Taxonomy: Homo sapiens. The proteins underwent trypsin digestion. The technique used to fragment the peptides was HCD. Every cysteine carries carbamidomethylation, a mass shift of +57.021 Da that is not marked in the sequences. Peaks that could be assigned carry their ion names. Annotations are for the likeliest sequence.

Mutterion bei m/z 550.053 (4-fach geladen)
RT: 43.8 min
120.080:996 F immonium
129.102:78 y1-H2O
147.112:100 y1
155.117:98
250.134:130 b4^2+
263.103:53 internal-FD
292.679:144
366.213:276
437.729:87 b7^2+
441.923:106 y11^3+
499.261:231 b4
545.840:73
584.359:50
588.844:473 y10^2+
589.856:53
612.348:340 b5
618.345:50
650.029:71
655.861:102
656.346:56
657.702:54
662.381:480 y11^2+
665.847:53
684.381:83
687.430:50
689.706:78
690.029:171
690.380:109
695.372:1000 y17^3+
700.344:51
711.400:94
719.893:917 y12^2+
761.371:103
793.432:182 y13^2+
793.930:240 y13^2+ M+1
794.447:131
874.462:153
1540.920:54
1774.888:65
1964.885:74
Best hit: INRDLFDFSTRFITRPAK
Confidence: 0.90
Elemental formula: C100H157N29O27 | Theoretical neutral mass: 2196.1804 Da | Protein's organism: Homo sapiens | Stretches of unproven order: N2-D4, S9-A17